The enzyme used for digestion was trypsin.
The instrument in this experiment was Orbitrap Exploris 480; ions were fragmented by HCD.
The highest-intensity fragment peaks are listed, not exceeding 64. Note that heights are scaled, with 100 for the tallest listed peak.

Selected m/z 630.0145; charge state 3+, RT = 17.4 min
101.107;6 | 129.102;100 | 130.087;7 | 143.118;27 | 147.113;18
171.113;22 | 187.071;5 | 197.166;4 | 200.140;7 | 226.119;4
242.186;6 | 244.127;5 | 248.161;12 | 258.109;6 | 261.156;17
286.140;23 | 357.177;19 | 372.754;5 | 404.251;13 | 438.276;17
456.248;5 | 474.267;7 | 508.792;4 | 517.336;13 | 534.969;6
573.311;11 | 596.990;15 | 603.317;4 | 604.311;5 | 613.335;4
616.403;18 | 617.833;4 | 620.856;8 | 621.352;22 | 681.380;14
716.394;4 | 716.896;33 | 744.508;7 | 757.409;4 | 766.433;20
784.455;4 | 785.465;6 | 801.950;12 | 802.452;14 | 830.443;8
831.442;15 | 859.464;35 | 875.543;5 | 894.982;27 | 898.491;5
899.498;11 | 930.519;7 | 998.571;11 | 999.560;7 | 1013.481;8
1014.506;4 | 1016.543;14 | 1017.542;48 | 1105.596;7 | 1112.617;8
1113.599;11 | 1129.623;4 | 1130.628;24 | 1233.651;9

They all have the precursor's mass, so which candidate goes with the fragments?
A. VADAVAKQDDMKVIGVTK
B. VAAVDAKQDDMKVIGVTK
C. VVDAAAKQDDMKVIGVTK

VADAVAKQDDMKVIGVTK, candidate A. b and y ions matched to peaks: 22 for A, 18 for B and 16 for C.

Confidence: firm, 99%
Ion assignments: 147.113: y1 | 248.161: y2 | 404.251: y4 | 517.336: y5 | 616.403: y6 | 744.508: y7 | 372.754: y7^2+ | 875.543: y8 | 438.276: y8^2+ | 1105.596: y10 | 1233.651: y11 | 681.380: y12^2+ | 716.896: y13^2+ | 766.433: y14^2+ | 801.950: y15^2+ | 534.969: y15^3+ | 859.464: y16^2+ | 573.311: y16^3+ | 894.982: y17^2+ | 596.990: y17^3+ | 171.113: b2 | 286.140: b3 | 357.177: b4 | 456.248: b5 | 1013.481: b10 | 129.102: y1-18 | 130.087: y1-17 | 143.118: a2 | 187.071: int(AD) | 200.140: int(AK) | 258.109: int(ADA) | 101.107: imm. K | 802.452: y15^2+ M+1